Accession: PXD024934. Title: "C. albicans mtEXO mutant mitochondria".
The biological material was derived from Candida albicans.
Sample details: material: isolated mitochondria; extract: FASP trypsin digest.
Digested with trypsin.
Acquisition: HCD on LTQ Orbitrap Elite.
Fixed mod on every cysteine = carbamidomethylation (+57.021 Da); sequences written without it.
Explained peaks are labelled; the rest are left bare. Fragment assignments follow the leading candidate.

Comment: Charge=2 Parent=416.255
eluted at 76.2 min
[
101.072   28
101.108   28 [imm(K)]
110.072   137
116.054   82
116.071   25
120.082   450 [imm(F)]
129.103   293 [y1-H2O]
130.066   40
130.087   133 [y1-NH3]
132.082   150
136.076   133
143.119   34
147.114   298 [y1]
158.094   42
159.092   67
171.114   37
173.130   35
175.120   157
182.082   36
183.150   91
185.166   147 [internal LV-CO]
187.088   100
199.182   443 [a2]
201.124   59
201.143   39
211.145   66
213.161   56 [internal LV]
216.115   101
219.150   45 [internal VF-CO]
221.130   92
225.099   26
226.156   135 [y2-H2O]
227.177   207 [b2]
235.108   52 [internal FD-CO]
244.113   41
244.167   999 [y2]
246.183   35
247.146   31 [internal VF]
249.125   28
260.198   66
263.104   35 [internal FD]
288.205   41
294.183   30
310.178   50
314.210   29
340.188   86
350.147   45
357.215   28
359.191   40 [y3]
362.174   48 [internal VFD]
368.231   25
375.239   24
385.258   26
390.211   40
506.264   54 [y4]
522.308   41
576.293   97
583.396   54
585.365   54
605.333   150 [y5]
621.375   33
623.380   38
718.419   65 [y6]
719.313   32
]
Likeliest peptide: LLVFDPK
ID confidence: very strong
Molecular formula: C41H66N8O10
Theoretical neutral mass: 830.4902 Da
Intensity explained: 60%
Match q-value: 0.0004
Taxon: Candida albicans
Residues whose order the peaks leave open: none